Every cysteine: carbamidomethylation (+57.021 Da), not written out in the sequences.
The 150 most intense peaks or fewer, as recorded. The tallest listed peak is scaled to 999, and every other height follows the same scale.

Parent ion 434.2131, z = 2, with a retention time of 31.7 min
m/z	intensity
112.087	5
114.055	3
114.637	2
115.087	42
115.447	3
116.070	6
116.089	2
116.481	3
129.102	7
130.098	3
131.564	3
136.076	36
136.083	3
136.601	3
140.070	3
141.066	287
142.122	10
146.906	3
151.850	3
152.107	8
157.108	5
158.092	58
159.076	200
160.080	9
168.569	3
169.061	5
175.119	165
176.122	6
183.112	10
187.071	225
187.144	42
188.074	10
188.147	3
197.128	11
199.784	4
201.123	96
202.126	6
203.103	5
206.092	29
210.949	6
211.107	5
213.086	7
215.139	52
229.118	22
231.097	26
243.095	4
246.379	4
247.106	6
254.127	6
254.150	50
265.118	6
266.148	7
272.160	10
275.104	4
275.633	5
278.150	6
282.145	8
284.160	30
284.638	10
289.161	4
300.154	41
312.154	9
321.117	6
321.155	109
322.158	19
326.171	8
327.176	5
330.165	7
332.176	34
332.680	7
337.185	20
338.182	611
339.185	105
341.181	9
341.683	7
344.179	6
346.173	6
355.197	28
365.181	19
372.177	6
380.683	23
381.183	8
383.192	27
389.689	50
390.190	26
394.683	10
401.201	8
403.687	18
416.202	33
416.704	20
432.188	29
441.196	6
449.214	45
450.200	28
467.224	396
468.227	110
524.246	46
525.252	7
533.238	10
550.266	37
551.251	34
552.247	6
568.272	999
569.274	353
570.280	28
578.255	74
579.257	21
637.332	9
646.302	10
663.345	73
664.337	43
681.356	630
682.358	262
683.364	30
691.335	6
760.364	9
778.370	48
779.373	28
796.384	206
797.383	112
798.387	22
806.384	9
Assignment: ADLTEYR
Match confidence: 99%
Mods: none | Chemical formula: C37H58N10O14 | Monoisotopic mass: 866.4134 Da | Backbone bonds with an ion: 6 of 6 | Source protein: Chondroitin sulfate N-acetylgalactosaminyltransferase 2 (CSGALNACT2, Q8N6G5)
Peaks accounted for: {"112.087": "imm. R-17", "136.076": "imm. Y", "157.108": "y_1-18", "158.092": "y_1-17", "159.076": "a_2", "160.080": "a_2+i", "169.061": "b_2-18", "175.119": "y_1", "176.122": "y_1+i", "187.071": "b_2", "187.144": "int. LT-28", "188.074": "b_2+i", "188.147": "int. LT-28+i", "197.128": "int. LT-18", "201.123": "int. DL-28", "202.126": "int. DL-28+i", "203.103": "int. TE-28", "213.086": "int. TE-18", "215.139": "int. LT", "229.118": "int. DL", "231.097": "int. TE", "272.160": "a_3", "275.633": "y_4-18(2+)", "282.145": "b_3-18", "284.638": "y_4(2+)", "300.154": "b_3", "312.154": "int. DLT-18", "321.155": "y_2-17", "322.158": "y_2-17+i", "326.171": "int. LTE-18", "330.165": "int. DLT", "332.176": "y_5-18(2+)", "332.680": "y_5-18(2+)+i", "338.182": "y_2", "339.185": "y_2+i", "341.181": "y_5(2+)", "341.683": "y_5(2+)+i", "344.179": "int. LTE", "383.192": "b_4-18", "389.689": "y_6-18(2+)", "390.190": "y_6-18(2+)+i", "401.201": "b_4", "449.214": "y_3-18", "450.200": "y_3-17", "467.224": "y_3", "468.227": "y_3+i", "550.266": "y_4-18", "551.251": "y_4-17", "568.272": "y_4", "569.274": "y_4+i", "570.280": "y_4+2i", "663.345": "y_5-18", "681.356": "y_5", "682.358": "y_5+i", "683.364": "y_5+2i", "778.370": "y_6-18", "779.373": "y_6-18+i", "796.384": "y_6", "797.383": "y_6+i", "798.387": "y_6+2i"}

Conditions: The analysed material came from Homo sapiens. The protein sample was treated with trypsin for digestion. Ions fragmented via HCD.